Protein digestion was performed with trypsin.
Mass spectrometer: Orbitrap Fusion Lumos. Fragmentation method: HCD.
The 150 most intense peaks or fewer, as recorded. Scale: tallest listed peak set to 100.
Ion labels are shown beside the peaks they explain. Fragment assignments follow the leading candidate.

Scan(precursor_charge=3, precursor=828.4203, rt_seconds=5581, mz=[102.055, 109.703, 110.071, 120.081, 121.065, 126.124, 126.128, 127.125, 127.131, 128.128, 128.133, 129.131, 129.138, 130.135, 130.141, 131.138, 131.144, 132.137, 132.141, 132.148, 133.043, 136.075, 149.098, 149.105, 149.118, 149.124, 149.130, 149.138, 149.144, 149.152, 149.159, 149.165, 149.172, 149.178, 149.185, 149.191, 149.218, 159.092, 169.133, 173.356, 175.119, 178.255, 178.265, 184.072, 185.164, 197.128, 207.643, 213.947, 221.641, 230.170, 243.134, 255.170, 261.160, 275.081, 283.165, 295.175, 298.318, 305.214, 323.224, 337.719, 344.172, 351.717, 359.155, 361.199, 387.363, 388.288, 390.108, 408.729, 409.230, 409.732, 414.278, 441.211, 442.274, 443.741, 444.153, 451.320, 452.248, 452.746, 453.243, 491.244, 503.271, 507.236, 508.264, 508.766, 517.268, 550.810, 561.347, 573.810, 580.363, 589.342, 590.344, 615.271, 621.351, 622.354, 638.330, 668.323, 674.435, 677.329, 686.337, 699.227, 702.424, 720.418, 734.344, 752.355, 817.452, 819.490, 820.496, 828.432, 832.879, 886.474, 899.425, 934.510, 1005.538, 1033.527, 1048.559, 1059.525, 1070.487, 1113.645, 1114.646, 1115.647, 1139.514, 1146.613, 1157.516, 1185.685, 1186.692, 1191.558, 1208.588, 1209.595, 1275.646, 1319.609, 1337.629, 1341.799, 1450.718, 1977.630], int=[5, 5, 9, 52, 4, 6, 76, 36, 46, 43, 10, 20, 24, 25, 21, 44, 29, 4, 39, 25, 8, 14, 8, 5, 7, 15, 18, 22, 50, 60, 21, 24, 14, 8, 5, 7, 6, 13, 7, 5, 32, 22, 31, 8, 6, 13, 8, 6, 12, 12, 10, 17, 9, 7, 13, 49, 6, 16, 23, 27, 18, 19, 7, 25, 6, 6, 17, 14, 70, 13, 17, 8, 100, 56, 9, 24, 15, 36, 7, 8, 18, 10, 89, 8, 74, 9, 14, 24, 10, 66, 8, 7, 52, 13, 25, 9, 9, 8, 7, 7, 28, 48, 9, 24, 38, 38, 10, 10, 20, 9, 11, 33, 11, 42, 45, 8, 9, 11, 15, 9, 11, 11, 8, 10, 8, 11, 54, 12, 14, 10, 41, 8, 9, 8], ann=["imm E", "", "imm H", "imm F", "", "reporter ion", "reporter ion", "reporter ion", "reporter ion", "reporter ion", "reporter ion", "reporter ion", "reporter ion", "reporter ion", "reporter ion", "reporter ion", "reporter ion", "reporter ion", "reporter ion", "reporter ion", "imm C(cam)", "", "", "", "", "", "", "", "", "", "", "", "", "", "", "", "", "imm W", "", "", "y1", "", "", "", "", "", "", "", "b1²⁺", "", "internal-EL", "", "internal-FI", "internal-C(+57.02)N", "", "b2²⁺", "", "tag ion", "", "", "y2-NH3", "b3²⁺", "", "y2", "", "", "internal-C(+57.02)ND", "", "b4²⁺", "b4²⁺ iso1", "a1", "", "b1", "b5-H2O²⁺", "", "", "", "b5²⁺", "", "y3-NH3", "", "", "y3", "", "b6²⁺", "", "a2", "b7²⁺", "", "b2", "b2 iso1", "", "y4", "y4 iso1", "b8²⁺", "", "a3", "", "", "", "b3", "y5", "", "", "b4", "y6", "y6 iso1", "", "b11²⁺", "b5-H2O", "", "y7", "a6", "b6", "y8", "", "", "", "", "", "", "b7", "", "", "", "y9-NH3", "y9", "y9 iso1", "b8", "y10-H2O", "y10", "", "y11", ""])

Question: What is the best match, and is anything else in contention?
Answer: (+304.21)-HFIDSELEC(+57.02)NDVVLFWR, probability 99%

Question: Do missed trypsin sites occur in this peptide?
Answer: Zero.